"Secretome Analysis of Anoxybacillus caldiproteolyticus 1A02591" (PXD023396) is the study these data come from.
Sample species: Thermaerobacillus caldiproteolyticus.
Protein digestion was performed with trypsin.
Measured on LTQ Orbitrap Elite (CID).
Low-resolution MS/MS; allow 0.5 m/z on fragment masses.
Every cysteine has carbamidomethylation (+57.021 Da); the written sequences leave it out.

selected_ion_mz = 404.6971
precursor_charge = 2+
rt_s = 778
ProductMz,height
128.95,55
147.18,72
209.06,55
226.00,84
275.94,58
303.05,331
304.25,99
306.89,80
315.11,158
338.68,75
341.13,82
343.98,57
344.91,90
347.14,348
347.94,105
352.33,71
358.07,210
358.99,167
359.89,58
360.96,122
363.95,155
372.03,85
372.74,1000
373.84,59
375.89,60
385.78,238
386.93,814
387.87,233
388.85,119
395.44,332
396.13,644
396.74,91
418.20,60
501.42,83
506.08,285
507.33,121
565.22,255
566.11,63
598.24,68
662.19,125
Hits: {"DKM(ox)DGVK": "near certain, 99%"}
Molecular formula: C32H57N9O13S; Precursor error: -0.0 ppm; Explained intensity: 28%; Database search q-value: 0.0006; Neutral mass: 807.380 Da
Interpreted peaks:
y1-H2O	128.95
y1	147.18
b2-H2O	226.00
y3	303.05
y6(2+)	347.14
p-H2O(2+)	395.44
y4	418.20
b4	506.08
y5	565.22
y5 isotope	566.11
b6	662.19